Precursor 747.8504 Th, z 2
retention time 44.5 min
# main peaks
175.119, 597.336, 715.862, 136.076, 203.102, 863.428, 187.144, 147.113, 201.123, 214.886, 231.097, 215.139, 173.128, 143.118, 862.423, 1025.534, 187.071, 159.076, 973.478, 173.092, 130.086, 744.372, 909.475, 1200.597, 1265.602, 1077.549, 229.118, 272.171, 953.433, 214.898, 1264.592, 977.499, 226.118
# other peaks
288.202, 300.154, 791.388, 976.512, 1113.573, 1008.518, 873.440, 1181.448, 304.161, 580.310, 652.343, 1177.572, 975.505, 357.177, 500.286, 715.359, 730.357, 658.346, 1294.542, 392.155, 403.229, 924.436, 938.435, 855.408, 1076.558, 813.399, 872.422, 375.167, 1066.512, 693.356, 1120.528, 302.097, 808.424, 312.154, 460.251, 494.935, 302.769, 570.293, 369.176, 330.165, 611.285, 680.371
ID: TESGFTQM[Oxidation]PPRDI
Estimated confidence: near certain
Not ruled out: -
Mods: oxidation on M8
Theoretical neutral mass: 1493.6820 Da
Precursor mass error: +2.8 ppm
Matched intensity: 26%
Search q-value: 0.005
Observed mass: 1493.686 Da
Fragment assignments: 203.102 a2, 229.118 y2-H2O, 231.097 b2, 403.229 y3, 500.286 y4, 580.310 y5-NH3, 597.336 y5, 680.371 y6-CH4SO, 744.372 y6, 855.408 y7-NH3, 872.422 y7, 909.475 y8-CH4SO, 973.478 y8, 1113.573 y10-CH4SO, 1120.528 y9, 1177.572 y10, 1200.597 y11-CH4SO, 1264.592 y11, 1265.602 y11 isotope

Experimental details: Ancient dental calculus from individuals at archaeological sites in the Eastern Eurasian steppe was analysed by shotgun proteomics to detect dietary milk proteins. The aim was to date the onset of ruminant and horse dairying across about 5000 years. Conditions of this sample: organism: Homo sapiens (ancient); material: dental calculus; extract: demineralized, SP3 protein extraction. Cleavage enzyme: trypsin. MS/MS acquired on Q Exactive.